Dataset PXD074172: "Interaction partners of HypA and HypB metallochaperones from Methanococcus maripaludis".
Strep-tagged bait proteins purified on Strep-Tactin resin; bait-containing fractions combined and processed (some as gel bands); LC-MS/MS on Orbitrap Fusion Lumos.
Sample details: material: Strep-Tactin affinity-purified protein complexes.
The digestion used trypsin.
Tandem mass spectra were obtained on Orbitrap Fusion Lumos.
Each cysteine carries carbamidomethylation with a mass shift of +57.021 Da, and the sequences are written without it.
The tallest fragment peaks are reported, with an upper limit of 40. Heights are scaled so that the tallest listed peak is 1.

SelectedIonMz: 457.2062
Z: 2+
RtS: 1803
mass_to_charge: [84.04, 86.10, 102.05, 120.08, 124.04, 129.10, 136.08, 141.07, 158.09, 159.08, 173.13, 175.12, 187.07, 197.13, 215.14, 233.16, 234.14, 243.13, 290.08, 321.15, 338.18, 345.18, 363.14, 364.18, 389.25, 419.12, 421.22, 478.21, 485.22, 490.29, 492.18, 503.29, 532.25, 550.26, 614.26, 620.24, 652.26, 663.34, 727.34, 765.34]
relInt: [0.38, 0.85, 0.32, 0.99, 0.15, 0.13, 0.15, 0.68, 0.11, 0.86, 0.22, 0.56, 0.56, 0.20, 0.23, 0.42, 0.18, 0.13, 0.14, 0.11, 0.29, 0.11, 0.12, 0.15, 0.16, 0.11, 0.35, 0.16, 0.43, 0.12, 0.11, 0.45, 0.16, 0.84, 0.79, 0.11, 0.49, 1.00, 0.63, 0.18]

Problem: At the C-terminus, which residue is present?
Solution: Arginine, R.

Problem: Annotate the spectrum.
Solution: {"y1": 175.12, "y2": 338.18, "y3": 485.22, "y4": 614.26, "y5": 727.34, "y5++": 364.18, "b2": 187.07, "y1-NH3": 158.09, "y2-NH3": 321.15, "y3-CH4SO": 421.22, "y4-CH4SO": 550.26, "y5-CH4SO": 663.34, "a2": 159.08, "immonium E-H2O": 84.04, "immonium L/I": 86.10, "immonium E": 102.05, "immonium Y": 136.08}

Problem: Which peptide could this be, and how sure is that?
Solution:
- GELEM[+15.9949]YR - 0.99